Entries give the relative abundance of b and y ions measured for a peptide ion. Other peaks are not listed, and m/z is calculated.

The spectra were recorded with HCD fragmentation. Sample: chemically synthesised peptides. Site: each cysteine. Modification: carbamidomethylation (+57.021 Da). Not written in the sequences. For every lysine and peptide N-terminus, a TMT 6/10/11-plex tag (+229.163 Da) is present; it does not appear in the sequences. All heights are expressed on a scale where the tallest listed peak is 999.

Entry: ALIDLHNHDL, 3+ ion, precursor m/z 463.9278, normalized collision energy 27
132.102	70	y1
247.129	140	y2
301.207	60	b1
318.148	300	y5^2
374.690	659	y6^2
384.188	50	y3
414.291	290	b2
432.204	50	y7^2
446.776	100	b6^2
488.746	10	y8^2
498.231	150	y4
503.798	220	b7^2
527.375	130	b3
572.327	170	b8^2
629.841	220	b9^2
635.290	180	y5
642.402	999	b4
748.374	30	y6
755.486	140	b5
863.401	40	y7
1006.588	30	b7

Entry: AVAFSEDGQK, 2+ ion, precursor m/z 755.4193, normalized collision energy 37
301.207	949	b1
376.276	420	y1
400.276	759	b2
471.313	659	b3
504.334	80	y2
520.267	10	y7^2
561.356	999	y3
618.381	290	b4
676.383	210	y4
705.413	140	b5
805.425	100	y5
834.456	100	b6
892.457	250	y6
949.483	350	b7
1006.504	60	b8
1039.526	190	y7
1110.563	230	y8
1134.563	70	b9
1209.631	100	y9

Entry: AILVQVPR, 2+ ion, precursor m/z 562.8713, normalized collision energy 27
175.119	338	y1
272.172	476	y2
301.207	999	b1
371.240	108	y3
414.291	476	b2
499.299	215	y4
527.375	430	b3
598.367	369	y5
626.444	384	b4
711.451	461	y6
754.502	599	b5
824.535	538	y7
853.571	768	b6

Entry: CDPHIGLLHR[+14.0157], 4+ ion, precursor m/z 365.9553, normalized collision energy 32
163.600	140	y2^2
189.135	260	y1
220.142	60	y3^2
276.684	20	y4^2
287.180	110	y7^3
305.195	50	y5^2
319.531	80	y8^3
326.194	490	y2
361.737	50	y6^2
370.173	140	b4^2
390.201	150	b1
426.715	20	b5^2
430.267	100	y7^2
439.278	190	y3
455.226	90	b6^2
505.228	999	b2
552.362	40	y4
602.281	60	b3
609.383	310	y5
722.467	80	y6
739.339	30	b4

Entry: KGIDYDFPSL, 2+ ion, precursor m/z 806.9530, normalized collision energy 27
219.134	30	y2
316.187	519	y3
463.255	120	y4
518.316	40	b5^2
575.829	999	b6^2
587.428	20	b1
649.363	749	b7^2
697.890	190	b8^2
741.406	220	b9^2
757.534	20	b3
872.561	50	b4
1035.624	10	b5
1150.651	120	b6
1297.719	180	b7

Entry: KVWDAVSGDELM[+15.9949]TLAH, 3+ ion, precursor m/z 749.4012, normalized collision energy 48
156.077	839	y1
227.114	180	y2
294.218	70	b1^2
340.198	20	y3
343.752	70	b2^2
436.792	60	b3^2
494.305	999	b4^2
529.824	410	b5^2
579.358	200	b6^2
587.428	150	b1
622.874	60	b7^2
651.385	40	b8^2
686.497	60	b2
708.898	370	b9^2
773.419	70	b10^2
872.576	10	b3
987.603	140	b4
1058.640	50	b5
1157.708	20	b6
1416.789	20	b9

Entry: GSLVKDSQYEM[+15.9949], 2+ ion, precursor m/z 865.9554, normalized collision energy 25
166.053	60	y1
287.192	60	b1
295.096	50	y2
374.224	40	b2
458.159	90	y3
472.321	110	b5^2
487.308	70	b3
529.834	999	b6^2
586.376	110	b4
637.379	230	b8^2
673.250	90	y5
718.911	360	b9^2
783.432	959	b10^2
1058.661	120	b6
1145.535	40	y7
1273.752	30	b8

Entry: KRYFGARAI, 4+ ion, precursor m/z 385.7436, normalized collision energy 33
132.102	143	y1
203.139	66	y2
244.153	11	y5^2
248.515	220	b2^3
294.218	132	b1^2
302.869	22	b3^3
317.687	22	y6^2
351.892	22	b4^3
359.240	99	y3
370.899	66	b5^3
372.268	44	b2^2
394.578	176	b6^3
430.277	263	y4
446.612	33	b7^3
453.800	176	b3^2
470.291	66	b8^3
477.269	44	y8^2
487.299	999	y5
527.334	11	b4^2
555.845	44	b5^2
591.363	88	b6^2
634.367	209	y6
797.430	77	y7

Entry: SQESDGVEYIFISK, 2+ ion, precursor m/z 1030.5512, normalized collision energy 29
317.202	40	b1
376.276	260	y1
445.261	120	b2
463.308	599	y2
574.303	250	b3
576.392	200	y3
661.335	100	b4
723.460	410	y4
776.362	999	b5
833.384	40	b6
836.544	110	y5
932.452	280	b7
999.608	220	y6
1061.495	350	b8
1128.650	240	y7
1224.558	290	b9
1284.740	859	y9
1337.642	280	b10
1484.711	230	b11
1486.799	150	y11
1597.795	240	b12
1684.827	60	b13

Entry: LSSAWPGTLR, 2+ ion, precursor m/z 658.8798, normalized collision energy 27
175.119	539	y1
288.203	30	y2
343.254	599	b1
430.286	170	b2
517.318	130	b3
543.325	350	y5
588.355	390	b4
729.404	160	y6
774.435	999	b5
800.441	120	y7
887.473	210	y8
928.509	60	b7
974.505	739	y9
1029.557	170	b8
1142.641	210	b9

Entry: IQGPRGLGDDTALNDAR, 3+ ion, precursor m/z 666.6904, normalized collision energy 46
175.119	330	y1
246.156	999	y2
343.254	170	b1
361.183	30	y3
391.248	40	b5^2
471.313	150	b2
475.226	30	y4
504.811	10	b8^2
528.334	140	b3
562.325	130	b9^2
588.310	40	y5
619.838	290	b10^2
625.387	10	b4
659.347	40	y6
670.362	90	b11^2
705.881	30	b12^2
760.395	90	y7
875.422	40	y8
1047.470	40	y10
1217.576	20	y12
1238.669	20	b10

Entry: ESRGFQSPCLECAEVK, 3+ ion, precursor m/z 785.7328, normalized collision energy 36
301.677	30	b3^2
330.187	50	b4^2
359.213	230	b1
376.276	999	y1
467.751	120	b6^2
475.344	470	y2
511.267	140	b7^2
559.793	60	b8^2
604.387	290	y3
639.809	370	b9^2
667.836	70	y9^2
675.424	380	y4
696.351	150	b10^2
760.872	370	b11^2
806.436	90	b5
835.455	480	y5
840.887	220	b12^2
876.406	60	b13^2
934.494	110	b6
940.927	130	b14^2
964.497	350	y6
990.461	100	b15^2
1021.526	90	b7
1077.581	100	y7
1334.665	90	y9
1520.736	60	b11

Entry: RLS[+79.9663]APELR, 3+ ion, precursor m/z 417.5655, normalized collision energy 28
175.119	360	y1
193.639	190	b1^2
250.181	110	b2^2
257.653	260	y4^2
288.203	999	y2
333.681	170	b3^2
369.199	30	b4^2
386.271	30	b1
417.246	370	y3
482.247	380	b6^2
514.298	579	y4
538.789	50	b7^2
585.336	200	y5